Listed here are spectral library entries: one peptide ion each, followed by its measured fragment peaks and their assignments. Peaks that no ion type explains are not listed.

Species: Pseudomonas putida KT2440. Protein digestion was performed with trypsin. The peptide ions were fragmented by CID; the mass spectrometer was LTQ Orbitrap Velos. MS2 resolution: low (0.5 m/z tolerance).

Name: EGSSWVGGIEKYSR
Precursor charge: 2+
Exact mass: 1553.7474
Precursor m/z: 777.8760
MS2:
(343.2,0.02) = b4-H2O+
(425.2,0.06) = y3+
(455.4,0.02) = y8++
(504.9,0.03) = y9++
(519.2,0.02) = a5+
(529.2,0.06) = b5-H2O+
(553.2,0.13) = y4+
(554.3,0.04) = y4+ isotope
(597.8,0.05) = y10++
(628.2,0.06) = b6-H2O+
(682.3,0.15) = y5+
(683.3,0.06) = y5+ isotope
(713.5,0.10) = y13++
(742.2,0.03) = b8-H2O+
(795.4,0.05) = y6+
(852.3,0.19) = y7+
(853.3,0.07) = y7+ isotope
(891.3,0.03) = y8-H2O+
(892.3,0.04) = y8-NH3+
(909.3,1.00) = y8+
(910.3,0.43) = y8+ isotope
(1008.3,0.35) = y9+
(1009.3,0.18) = y9+ isotope
(1194.4,0.04) = y10+
(1195.4,0.03) = y10+ isotope
END
Estimated confidence: 0.99